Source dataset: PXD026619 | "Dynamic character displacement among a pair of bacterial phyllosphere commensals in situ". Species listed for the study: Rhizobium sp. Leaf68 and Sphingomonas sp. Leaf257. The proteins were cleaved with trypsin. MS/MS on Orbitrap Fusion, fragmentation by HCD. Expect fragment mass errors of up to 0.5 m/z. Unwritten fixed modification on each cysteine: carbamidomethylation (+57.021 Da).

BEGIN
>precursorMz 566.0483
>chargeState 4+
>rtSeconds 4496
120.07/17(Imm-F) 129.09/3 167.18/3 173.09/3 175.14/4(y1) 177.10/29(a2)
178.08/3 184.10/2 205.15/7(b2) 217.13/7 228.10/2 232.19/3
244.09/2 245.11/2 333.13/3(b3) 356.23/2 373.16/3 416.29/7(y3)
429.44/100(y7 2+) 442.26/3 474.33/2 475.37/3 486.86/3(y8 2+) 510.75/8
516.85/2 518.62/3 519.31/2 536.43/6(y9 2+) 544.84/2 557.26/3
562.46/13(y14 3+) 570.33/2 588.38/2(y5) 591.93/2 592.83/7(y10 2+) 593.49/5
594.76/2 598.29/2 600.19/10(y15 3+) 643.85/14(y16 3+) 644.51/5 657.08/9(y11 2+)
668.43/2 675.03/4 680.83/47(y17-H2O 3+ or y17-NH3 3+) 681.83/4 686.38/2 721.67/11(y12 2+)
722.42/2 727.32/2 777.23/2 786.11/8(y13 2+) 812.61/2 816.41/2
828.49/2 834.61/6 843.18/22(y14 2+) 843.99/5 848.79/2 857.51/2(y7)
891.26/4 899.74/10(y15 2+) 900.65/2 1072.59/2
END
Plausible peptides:
1. GFQMINEEKLVDLRGDQLR, 99%
Modifications: none
Elemental formula: C97H161N29O31S
Mass error: +0.3 ppm
Intensity explained: 73%
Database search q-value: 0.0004
Precursor neutral mass: 2260.164 Da
Stretches of unproven order: G1-F2, L13-R14, G15-D16, Q17-L18